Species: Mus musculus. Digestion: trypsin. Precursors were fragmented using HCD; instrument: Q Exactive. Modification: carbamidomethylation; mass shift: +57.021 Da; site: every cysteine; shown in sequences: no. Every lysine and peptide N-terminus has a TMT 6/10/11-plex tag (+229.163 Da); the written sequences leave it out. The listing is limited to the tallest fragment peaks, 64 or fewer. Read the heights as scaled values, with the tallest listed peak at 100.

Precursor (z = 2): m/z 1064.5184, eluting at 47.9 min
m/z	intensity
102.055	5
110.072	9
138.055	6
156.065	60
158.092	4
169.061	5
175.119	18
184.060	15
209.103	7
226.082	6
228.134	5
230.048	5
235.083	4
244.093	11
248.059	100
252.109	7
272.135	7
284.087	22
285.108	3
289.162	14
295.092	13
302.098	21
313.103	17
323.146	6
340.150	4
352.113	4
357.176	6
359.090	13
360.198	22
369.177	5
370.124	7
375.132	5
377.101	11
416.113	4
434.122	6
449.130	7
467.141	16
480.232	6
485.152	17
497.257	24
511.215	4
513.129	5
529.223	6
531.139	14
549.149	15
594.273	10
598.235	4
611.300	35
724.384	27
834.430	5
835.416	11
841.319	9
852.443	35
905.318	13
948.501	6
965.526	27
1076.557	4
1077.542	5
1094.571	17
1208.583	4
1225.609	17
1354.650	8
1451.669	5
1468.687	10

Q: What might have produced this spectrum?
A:
- EGDLNEM[Oxidation]EIQLNHANR (0.99)

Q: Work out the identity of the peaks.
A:
ion	m/z
y1	175.12
y2	289.16
y3	360.20
y4	497.26
y5	611.30
y6	724.38
y7	852.44
y8	965.53
y9	1094.57
y1-17	158.09
y2-17	272.14
y4-17	480.23
y5-17	594.27
y7-17	835.42
y8-17	948.50
y9-18	1076.56
y9-17	1077.54
internal-NHA	323.15
internal-LNE	357.18
E immonium	102.06
H immonium	110.07

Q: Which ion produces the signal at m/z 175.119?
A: m/z 175.119 is labelled y1, which refers to the last residue (R), charge 1+.

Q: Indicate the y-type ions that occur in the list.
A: y1, y2, y3, y4, y5, y6, y7, y8 and y9.